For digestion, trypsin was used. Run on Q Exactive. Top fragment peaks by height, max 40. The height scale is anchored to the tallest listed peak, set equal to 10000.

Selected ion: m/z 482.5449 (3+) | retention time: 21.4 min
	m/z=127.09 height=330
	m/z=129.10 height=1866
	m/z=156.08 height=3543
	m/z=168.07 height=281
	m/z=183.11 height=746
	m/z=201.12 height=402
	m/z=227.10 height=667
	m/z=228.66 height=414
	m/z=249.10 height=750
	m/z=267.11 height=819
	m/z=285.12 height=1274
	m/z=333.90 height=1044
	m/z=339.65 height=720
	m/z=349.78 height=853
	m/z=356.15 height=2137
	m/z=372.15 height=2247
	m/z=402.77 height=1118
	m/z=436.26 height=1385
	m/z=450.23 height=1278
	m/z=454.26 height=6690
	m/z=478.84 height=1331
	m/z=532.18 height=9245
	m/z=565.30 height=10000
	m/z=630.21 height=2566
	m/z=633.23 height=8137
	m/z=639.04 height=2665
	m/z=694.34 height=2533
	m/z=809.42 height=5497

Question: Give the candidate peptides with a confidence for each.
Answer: EVKPEETTC[+57.0215]SEH [99%]

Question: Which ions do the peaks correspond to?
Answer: 156.08 (y1+), 285.12 (y2+), 372.15 (y3+), 532.18 (y4+), 633.23 (y5+), 454.26 (b4+), 267.11 (y2-H2O+), 436.26 (b4-H2O+), 565.30 (b5-H2O+), 694.34 (b6-H2O+), 201.12 (a2+), 227.10 (int(PE)), 356.15 (int(PEE))